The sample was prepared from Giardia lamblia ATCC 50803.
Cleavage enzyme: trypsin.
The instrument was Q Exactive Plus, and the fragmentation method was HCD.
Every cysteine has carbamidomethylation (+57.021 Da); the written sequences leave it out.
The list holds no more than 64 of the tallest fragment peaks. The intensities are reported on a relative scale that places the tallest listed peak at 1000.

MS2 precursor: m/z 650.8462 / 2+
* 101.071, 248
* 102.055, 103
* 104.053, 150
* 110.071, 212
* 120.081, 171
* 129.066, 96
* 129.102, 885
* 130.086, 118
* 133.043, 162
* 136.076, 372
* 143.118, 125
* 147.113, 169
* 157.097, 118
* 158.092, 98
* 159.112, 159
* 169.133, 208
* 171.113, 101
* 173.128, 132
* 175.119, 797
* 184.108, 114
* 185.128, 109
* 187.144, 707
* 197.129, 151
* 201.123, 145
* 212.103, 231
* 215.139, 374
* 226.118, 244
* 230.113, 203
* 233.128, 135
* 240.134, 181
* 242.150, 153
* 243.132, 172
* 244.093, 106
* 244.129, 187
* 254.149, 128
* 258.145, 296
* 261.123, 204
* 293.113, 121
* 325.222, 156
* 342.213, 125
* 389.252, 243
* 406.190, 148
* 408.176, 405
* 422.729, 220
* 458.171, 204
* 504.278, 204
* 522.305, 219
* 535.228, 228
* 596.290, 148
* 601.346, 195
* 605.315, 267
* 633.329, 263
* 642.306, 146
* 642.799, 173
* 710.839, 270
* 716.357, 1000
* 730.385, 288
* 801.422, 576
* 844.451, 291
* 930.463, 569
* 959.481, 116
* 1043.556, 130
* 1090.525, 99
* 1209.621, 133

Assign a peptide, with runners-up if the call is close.
VGTLEAENAQLR (prob. 99%)

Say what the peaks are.
- a2, 129.102
- y1, 175.119
- y7, 801.422
- y8, 930.463
- b3, 258.145
- y6, 730.385
- Imm-Q, 101.071
- y5, 601.346
- b3-18, 240.134
- y9, 1043.556
- b2, 157.097
- Imm-E, 102.055
- y1-17, 158.092